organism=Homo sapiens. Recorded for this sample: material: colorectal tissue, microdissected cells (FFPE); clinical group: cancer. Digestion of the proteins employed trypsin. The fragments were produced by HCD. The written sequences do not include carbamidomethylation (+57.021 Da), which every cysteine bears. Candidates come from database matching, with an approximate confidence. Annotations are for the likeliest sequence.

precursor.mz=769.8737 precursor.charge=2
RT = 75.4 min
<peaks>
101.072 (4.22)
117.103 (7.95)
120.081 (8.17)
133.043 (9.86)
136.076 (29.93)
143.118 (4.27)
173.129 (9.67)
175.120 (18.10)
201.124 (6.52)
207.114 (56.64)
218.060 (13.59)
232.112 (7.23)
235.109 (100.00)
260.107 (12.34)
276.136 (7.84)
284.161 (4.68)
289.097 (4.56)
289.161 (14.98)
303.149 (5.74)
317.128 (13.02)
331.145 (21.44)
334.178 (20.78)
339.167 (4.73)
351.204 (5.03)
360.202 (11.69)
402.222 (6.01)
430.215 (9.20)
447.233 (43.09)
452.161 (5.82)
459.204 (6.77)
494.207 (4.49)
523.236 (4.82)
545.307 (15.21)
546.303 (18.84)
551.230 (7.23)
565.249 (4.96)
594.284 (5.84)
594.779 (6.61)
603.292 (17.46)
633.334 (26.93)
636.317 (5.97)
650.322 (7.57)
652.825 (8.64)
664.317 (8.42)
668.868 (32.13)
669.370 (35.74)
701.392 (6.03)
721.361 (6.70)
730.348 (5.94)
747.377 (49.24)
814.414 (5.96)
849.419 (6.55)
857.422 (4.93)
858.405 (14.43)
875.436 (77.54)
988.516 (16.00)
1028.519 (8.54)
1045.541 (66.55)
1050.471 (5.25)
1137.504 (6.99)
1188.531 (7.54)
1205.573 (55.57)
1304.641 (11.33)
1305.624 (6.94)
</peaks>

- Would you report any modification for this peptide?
  None.

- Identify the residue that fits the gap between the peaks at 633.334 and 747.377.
  They sit 114.043 apart, and that matches asparagine (N) (residue mass 114.043).

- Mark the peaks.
  175.120: y1 +R
289.161: y2 +N
360.202: y3 +A
447.233: y4 +S
546.303: y5 +V
633.334: y6 +S
747.377: y7 +N
875.436: y8 +Q
988.516: y9 +I
1045.541: y10 +G
1205.573: y11 +C
603.292: y11 2+
1304.641: y12 +V
652.825: y12 2+
235.109: b2 +AY
334.178: b3 +V
494.207: b4 +C
551.230: b5 +G
664.317: b6 +I
730.348: y7-NH3
857.422: y8-H2O
858.405: y8-NH3
1028.519: y10-NH3
594.284: y11-H2O 2+
594.779: y11-NH3 2+
207.114: a2
523.236: a5
636.317: a6
218.060: CG internal
232.112: VC-CO internal
260.107: VC internal
317.128: VCG internal
331.145: CGI internal
430.215: VCGI internal
459.204: CGIQ internal
101.072: immonium Q
133.043: immonium C(cam)
136.076: immonium Y

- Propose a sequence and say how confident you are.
  AYVCGIQNSVSANR (99%)

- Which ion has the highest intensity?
  At m/z 235.109 the ion is b2, which denotes the first 2 residues (AY), charge 1+.

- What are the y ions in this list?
  y1, y2, y3, y4, y5, y6, y7, y8, y9, y10, y11 and y12.